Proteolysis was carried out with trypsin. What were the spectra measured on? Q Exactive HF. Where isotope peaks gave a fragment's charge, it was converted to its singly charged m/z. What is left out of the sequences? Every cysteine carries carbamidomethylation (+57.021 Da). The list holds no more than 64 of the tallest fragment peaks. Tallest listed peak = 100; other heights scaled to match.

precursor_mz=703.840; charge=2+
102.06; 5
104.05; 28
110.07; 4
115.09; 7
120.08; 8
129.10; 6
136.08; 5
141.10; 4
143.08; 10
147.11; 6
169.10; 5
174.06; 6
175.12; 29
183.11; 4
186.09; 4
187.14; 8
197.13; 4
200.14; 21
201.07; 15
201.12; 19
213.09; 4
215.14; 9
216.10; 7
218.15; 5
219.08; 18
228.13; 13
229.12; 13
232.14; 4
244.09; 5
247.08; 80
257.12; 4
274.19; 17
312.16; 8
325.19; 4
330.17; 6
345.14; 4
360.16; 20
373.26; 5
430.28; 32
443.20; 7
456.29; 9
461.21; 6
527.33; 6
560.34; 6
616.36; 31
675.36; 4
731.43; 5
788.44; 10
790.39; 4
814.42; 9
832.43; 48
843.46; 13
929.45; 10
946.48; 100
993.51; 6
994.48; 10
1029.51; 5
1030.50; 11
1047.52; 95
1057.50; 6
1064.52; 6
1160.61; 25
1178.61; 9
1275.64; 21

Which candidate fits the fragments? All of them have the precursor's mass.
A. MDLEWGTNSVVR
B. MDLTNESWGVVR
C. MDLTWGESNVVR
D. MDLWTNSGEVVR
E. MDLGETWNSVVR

B, namely MDLTNESWGVVR. Series b and y, matched ions: 8 for A, 13 for B, 10 for C, 8 for D and 8 for E.

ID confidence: very high
Ion assignments: 102.06 (immonium E) | 104.05 (immonium M) | 175.12 (y1) | 187.14 (int(LT-CO)) | 197.13 (int(LT-H2O)) | 201.12 (int(DL-CO)) | 215.14 (int(LT)) | 216.10 (int(TN)) | 219.08 (a2) | 229.12 (int(DL)) | 244.09 (int(NE)) | 247.08 (b2) | 274.19 (y2) | 312.16 (int(DLT-H2O)) | 330.17 (int(DLT)) | 345.14 (int(TNE)) | 360.16 (b3) | 373.26 (y3) | 430.28 (y4) | 443.20 (b4-H2O) | 461.21 (b4) | 616.36 (y5) | 814.42 (y7-H2O) | 832.43 (y7) | 929.45 (y8-NH3) | 946.48 (y8) | 1029.51 (y9-H2O) | 1030.50 (y9-NH3) | 1047.52 (y9) | 1160.61 (y10) | 1275.64 (y11)